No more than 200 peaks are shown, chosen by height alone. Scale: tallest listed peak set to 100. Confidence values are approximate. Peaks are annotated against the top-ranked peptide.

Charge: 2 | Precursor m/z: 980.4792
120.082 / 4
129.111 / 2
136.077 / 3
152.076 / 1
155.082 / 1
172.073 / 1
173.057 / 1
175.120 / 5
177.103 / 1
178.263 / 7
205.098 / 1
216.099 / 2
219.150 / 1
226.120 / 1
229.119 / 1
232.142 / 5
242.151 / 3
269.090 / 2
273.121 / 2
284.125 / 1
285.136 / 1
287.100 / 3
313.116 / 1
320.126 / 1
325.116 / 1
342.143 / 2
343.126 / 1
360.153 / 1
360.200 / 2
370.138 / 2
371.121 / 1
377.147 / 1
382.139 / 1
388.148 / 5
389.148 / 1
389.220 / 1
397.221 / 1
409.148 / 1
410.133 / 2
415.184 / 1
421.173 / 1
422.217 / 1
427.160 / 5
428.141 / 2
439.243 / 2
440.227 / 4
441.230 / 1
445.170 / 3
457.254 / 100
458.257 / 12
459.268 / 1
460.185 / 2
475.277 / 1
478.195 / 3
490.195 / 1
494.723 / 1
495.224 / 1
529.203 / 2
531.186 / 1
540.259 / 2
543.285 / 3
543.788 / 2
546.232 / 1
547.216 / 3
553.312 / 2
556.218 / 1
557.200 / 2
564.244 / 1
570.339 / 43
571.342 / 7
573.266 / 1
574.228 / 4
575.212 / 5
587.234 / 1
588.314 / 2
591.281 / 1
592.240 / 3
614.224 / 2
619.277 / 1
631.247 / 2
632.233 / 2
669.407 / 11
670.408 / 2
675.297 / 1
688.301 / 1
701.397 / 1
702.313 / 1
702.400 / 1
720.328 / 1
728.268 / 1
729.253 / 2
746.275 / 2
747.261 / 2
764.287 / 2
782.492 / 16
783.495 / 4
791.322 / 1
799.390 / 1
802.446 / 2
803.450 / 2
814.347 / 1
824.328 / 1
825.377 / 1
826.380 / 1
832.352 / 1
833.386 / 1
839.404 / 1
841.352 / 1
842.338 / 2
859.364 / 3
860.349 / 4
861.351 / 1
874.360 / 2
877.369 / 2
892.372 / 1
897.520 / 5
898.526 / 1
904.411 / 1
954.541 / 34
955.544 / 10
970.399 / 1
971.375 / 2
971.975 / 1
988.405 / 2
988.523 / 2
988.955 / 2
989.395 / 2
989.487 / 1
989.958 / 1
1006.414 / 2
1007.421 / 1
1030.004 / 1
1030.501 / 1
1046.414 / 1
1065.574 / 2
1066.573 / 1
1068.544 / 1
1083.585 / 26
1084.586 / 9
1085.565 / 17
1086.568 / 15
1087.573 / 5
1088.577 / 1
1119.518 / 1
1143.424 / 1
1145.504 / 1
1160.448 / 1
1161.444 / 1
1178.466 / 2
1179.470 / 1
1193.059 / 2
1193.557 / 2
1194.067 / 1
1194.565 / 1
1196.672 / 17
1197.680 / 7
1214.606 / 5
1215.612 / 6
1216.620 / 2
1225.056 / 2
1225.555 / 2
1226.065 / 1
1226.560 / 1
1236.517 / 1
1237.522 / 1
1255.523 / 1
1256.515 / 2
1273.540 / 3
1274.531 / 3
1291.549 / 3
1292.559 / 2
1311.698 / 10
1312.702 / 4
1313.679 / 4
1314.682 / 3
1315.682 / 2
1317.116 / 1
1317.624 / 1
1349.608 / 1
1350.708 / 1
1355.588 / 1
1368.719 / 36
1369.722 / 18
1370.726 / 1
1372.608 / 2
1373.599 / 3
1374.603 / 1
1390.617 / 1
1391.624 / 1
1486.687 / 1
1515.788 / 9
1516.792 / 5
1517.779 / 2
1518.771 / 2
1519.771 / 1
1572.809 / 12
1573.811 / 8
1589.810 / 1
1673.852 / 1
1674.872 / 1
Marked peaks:
m/z 457.254: y4
m/z 570.339: y5
m/z 1368.719: y13
m/z 954.541: y9
m/z 1083.585: y10
m/z 1369.722: y13 isotope
m/z 1196.672: y11
m/z 782.492: y7
m/z 458.257: y4 isotope
m/z 1572.809: y15
m/z 669.407: y6
m/z 1311.698: y12
m/z 955.544: y9 isotope
m/z 1515.788: y14
m/z 1084.586: y10 isotope
m/z 1573.811: y15 isotope
m/z 1197.680: y11 isotope
m/z 571.342: y5 isotope
m/z 575.212: b6-NH3
m/z 427.160: b5-H2O
m/z 175.120: y1
m/z 1516.792: y14 isotope
m/z 897.520: y8
m/z 388.148: b4
m/z 232.142: y2
m/z 440.227: y4-NH3
m/z 574.228: b6-H2O
m/z 860.349: b9-NH3
m/z 783.495: y7 isotope
m/z 1312.702: y12 isotope
m/z 120.082: F immonium
m/z 287.100: b3
m/z 859.364: b9-H2O
m/z 1274.531: b13-NH3
m/z 1273.540: b13-H2O
m/z 1291.549: b13
m/z 445.170: b5
m/z 1373.599: b14-NH3
m/z 592.240: b6
m/z 988.405: b10-H2O
m/z 764.287: b8
m/z 428.141: b5-NH3
m/z 746.275: b8-H2O
m/z 1178.466: b12
m/z 747.261: b8-NH3
m/z 360.200: y3
m/z 877.369: b9
m/z 1006.414: b10
m/z 439.243: y4-H2O
m/z 1372.608: b14-H2O
m/z 216.099: NT internal
m/z 269.090: b3-H2O
m/z 989.395: b10-NH3
m/z 273.121: GNT internal
m/z 370.138: b4-H2O
m/z 631.247: b7-H2O
m/z 1292.559: b13 isotope
m/z 1065.574: y10-H2O
m/z 670.408: y6 isotope
m/z 632.233: b7-NH3
m/z 553.312: y5-NH3
m/z 226.120: PQ internal
m/z 173.057: b2
m/z 1161.444: b12-NH3
m/z 320.126: FGD internal
m/z 1390.617: b14
m/z 415.184: GDLE internal
m/z 1673.852: y16
m/z 898.526: y8 isotope
m/z 172.073: GN internal
m/z 1160.448: b12-H2O
m/z 1486.687: b15-NH3
m/z 177.103: GF-CO internal
m/z 205.098: GF internal
m/z 1007.421: b10 isotope
m/z 1179.470: b12 isotope
m/z 360.153: a4
m/z 377.147: GFGD internal
m/z 1391.624: b14 isotope
m/z 564.244: a6
m/z 441.230: y4-NH3 isotope
m/z 1066.573: y10-H2O isotope
m/z 389.148: b4 isotope
m/z 1350.708: y13-H2O
m/z 1374.603: b14-NH3 isotope
m/z 229.119: DL internal
m/z 861.351: b9-NH3 isotope
m/z 1046.414: b11-NH3
m/z 371.121: b4-NH3
m/z 1370.726: y13 2nd isotope
Candidate: DGNTGFGDLEGDLVLPQGR
Probability: 0.99
Precursor error: +5.3 ppm
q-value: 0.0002
Source protein: Probable membrane-bound lytic murein transglycosylase protein (RHE_CH02869, Q2K699)
Location: 282-300
Protein's organism: Rhizobium etli
Probably mixed in: SPHFAPGMYSC(+57.02)LAGFVEPGETIENAVR (3+, m/z 979.47): y4 459.268, b5 540.259, y5 588.314, y6 701.397, y7 802.446, b8 825.377, y10 1085.565, y11 1214.606, y12 1313.679

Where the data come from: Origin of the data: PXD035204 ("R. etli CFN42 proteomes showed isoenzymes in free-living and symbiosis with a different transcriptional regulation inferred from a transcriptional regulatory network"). Organism: Rhizobium etli CFN 42. Sample details: strain: CFN42; material: bacteroids from root nodules; setting: symbiosis with Phaseolus vulgaris; time: 18 days post-inoculation. The protease here was trypsin. These are HCD spectra acquired on LTQ.